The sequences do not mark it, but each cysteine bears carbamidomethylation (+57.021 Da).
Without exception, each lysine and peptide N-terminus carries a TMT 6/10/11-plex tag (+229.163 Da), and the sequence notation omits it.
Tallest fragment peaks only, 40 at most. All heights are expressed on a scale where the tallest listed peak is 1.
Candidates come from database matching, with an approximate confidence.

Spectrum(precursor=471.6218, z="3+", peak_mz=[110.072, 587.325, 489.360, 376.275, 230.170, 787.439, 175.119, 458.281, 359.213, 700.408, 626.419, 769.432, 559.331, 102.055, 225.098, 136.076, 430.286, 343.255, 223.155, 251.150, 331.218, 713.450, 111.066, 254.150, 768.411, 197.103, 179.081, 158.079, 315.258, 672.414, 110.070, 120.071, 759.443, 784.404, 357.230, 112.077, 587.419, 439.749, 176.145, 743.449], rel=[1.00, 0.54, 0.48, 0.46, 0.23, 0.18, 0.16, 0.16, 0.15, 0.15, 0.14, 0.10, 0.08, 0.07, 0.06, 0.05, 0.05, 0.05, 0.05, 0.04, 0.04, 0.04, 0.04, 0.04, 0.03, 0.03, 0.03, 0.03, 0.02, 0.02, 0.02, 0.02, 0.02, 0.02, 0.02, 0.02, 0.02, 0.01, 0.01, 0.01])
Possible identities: {"EVEISHLK": "very high, 99%"}
Mods: only the fixed ones
Theoretical neutral mass: 1411.8441 Da
Share of listed intensity explained: 88%
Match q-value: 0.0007
Protein: Thyroid receptor-interacting protein 11 (TRIP11, Q15643)
Organism: Homo sapiens
What each peak is: immonium E 102.06 | immonium H 110.07 | internal-SH-CO 197.10 | internal-HL-CO 223.16 | internal-SH 225.10 | whole tag 230.17 | internal-HL 251.15 | a1 331.22 | y4²⁺ 357.23 | b1 359.21 | y1 376.28 | a2 430.29 | b2 458.28 | y2 489.36 | a3 559.33 | b3 587.33 | y3 626.42 | a4 672.41 | b4 700.41 | y4 713.45 | a5 759.44 | b5-H2O 769.43 | b5 787.44

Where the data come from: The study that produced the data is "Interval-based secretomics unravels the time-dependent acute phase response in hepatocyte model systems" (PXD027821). Organism(s): Homo sapiens. Conditions of this sample: material: secretome (cell culture supernatant). Protease used: trypsin. MS instrument: Q Exactive.